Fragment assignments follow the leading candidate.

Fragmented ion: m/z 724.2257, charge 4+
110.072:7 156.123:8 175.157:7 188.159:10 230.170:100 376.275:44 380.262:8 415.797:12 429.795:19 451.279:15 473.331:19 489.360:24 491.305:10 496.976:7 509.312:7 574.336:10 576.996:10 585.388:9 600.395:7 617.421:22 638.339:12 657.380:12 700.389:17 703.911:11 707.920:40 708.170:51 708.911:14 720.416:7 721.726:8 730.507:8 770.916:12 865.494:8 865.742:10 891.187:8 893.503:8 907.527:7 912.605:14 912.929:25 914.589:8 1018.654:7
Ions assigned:
intact tag 230.17
y1 376.28
b4^2 429.80
y2 473.33
y6^2 585.39
b3^2 380.26
y12^2 1018.65
Candidate peptides:
#1 (tmt)-ATK(tmt)VPLVAEK(tmt)PLK(tmt)EPK(tmt) 90%
Mods: a TMT 6/10/11-plex tag on the N-terminus, a TMT 6/10/11-plex tag on K3, a TMT 6/10/11-plex tag on K10, a TMT 6/10/11-plex tag on K13 and a TMT 6/10/11-plex tag on K16
Mass error: -0.6 ppm
Bond coverage: 5 of 15
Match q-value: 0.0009
Protein: Glycine--tRNA ligase (Gars1, Q9CZD3)
Position in protein: 465-480
Taxon: Mus musculus
Measured neutral mass: 2892.874 Da
Order not fixed by the main ion series: A1-K3, P5-K10, P11-E14

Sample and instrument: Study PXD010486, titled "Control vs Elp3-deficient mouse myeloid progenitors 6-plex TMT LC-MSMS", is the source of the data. The sample was obtained from Mus musculus. The study asks how loss of the tRNA-modifying Elongator subunit Elp3 changes the proteome of mouse bone marrow myeloid progenitors. Three pooled control (Elp3fl/fl) and three Elp3-deficient (Elp3fl/fl vav-iCre) samples were labelled with TMT 6-plex, combined and analysed together. FACS-sorted Lin- Sca1- Kit+ cells; RIPA lysis, methanol-chloroform precipitation, TCEP/iodoacetamide, trypsin; TMT 6-plex labelling, offline C18 reversed-phase fractionation into 10 pools; nanoLC C18, Q Exactive Plus, top-20 DDA HCD. Recorded for this sample: material: bone marrow myeloid progenitor cells (Lineage- Sca1- Kit+); genotypes mixed: control (Elp3 floxed) and Elp3-deficient (Elp3 floxed vav-iCre), 3 each. The sample was digested using trypsin.